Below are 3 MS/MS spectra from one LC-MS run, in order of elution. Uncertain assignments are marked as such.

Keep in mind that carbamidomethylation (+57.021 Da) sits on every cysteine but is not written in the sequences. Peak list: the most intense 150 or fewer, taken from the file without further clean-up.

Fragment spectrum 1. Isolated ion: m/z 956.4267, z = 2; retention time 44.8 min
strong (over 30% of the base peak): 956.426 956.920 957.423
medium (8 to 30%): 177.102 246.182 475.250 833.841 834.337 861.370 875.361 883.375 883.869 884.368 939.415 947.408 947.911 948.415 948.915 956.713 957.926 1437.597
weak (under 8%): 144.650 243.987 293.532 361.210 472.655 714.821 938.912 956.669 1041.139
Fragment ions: 246.182 (y2+ +VK), 361.210 (y3+ +D), 475.250 (y4+ +N), 1437.597 (b12+), 833.841 (b14++ +ND), 883.375 (b15++ +V), 177.102 (a2+), 947.408 (precursor-H2O++), 956.426 (precursor++), 834.337 (b14++ isotope), 947.911 (precursor-H2O++ isotope), 948.415 (precursor-H2O++ 2nd isotope), 948.915 (precursor-H2O++ 3rd isotope), 956.920 (precursor++ isotope), 957.423 (precursor++ 2nd isotope), 957.926 (precursor++ 3rd isotope)
Proposed sequence: GFEDNNKGYFKDNDVK and a sodium ion in place of a proton (+21.982 Da), position not fixed by the fragments (40%)
Neutral mass: 1910.839 Da

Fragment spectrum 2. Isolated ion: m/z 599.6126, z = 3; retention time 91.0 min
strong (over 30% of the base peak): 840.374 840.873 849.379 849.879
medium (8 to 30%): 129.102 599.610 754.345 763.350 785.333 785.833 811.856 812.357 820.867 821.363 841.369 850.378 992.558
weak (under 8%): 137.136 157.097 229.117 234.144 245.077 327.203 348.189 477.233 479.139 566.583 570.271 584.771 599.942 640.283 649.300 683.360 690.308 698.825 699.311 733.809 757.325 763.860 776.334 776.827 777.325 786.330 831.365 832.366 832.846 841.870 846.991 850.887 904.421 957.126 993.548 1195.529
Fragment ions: 234.144 (y2+ +SK), 348.189 (y3+ +N), 477.233 (y4+ +E), 904.421 (y8+), 649.300 (y11++ +E(ca)II), 698.825 (y12++ +V), 763.350 (y13++ +E), 820.867 (y14++ +D), 849.379 (y15++ +G), 157.097 (b2+ +VG), 640.283 (y11-H2O++), 690.308 (y12-NH3++), 754.345 (y13-H2O++), 811.856 (y14-H2O++), 812.357 (y14-NH3++), 840.374 (y15-H2O++), 129.102 (a2+), 599.610 (precursor+++), 229.117 (internal-EV), 245.077 (internal-DE), 599.942 (precursor+++ isotope), 821.363 (y14++ isotope), 840.873 (y15-H2O++ isotope), 841.369 (y15-H2O++ 2nd isotope), 841.870 (y15-H2O++ 3rd isotope), 849.879 (y15++ isotope), 850.378 (y15++ 2nd isotope), 850.887 (y15++ 3rd isotope)
Proposed sequence: VGDEVEIIGLQEENSK, carrying a calcium ion in place of two protons (+37.947 Da) at an undetermined site (90%)
Neutral mass: 1795.816 Da

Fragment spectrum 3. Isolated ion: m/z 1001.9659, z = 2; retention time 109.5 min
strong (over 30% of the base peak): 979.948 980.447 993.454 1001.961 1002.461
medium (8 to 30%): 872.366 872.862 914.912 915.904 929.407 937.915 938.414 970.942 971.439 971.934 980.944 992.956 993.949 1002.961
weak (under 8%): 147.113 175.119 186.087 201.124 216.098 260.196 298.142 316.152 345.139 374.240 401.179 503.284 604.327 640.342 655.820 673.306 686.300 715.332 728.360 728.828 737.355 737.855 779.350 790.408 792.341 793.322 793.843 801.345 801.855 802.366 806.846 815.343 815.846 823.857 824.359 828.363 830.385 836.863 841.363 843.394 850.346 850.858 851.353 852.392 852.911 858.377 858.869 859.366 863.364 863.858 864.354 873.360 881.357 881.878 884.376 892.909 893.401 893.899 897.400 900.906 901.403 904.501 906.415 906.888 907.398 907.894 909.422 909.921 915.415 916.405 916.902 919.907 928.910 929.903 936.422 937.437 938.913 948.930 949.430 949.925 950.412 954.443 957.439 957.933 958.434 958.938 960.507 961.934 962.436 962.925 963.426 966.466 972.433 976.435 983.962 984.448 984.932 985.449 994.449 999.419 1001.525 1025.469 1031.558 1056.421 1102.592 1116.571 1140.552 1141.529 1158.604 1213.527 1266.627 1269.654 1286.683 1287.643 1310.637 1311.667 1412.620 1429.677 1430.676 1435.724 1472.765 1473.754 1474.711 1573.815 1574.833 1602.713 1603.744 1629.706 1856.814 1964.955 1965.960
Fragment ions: no assignments
Proposed sequence: not identified
Neutral mass: 2001.917 Da

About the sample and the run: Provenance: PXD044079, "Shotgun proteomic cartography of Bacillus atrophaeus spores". Derived from Bacillus atrophaeus ATCC 9372. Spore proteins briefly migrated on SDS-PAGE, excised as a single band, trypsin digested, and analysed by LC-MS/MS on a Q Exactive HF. Protease for the digest: trypsin. These spectra were measured on Q Exactive HF.